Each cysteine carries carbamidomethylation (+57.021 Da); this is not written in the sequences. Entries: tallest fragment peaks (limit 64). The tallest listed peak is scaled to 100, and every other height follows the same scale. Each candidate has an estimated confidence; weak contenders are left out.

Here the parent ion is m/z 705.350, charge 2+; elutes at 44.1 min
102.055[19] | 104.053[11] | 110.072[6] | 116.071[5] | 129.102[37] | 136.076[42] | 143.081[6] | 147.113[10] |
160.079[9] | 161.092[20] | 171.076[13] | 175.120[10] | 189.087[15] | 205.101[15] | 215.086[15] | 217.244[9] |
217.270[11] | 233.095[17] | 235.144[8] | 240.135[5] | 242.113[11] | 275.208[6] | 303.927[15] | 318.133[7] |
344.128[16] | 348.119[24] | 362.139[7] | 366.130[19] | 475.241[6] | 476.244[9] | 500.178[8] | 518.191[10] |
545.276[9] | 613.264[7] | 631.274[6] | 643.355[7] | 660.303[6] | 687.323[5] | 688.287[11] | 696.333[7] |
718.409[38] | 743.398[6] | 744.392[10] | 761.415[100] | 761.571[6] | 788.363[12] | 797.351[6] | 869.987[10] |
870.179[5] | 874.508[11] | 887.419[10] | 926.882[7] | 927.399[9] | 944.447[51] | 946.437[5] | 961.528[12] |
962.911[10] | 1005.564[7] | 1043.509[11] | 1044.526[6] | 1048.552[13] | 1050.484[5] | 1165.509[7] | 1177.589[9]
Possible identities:
* MTESSLPSASK[Carbamyl]TK: 85%
* other: 15%
Mods: carbamylation on K11
Calculated mass: 1408.6868 Da
Intensity explained: 39%
Bonds covered: 6 of 12
From protein: Myosin-11 (Myh11, O08638)
Annotation:
- 102.055: immonium E
- 104.053: immonium M
- 129.102: y1-18
- 147.113: y1
- 205.101: a2
- 215.086: b2-18
- 233.095: b2
- 344.128: b3-18
- 362.139: b3
- 518.191: b5-18
- 631.274: b6-18
- 696.333: prec-18^2
- 743.398: y7-18
- 744.392: y7-17
- 761.415: y7
- 874.508: y8
- 961.528: y9
- 1048.552: y10
- 1177.589: y11

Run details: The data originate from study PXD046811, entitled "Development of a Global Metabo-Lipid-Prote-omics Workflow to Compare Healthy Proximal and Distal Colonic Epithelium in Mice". Taxon: Mus musculus. Sample details: genotype: wild type; health: healthy. Peptides were produced with trypsin as the protease. Instrument: Q Exactive HF-X (fragmentation by HCD).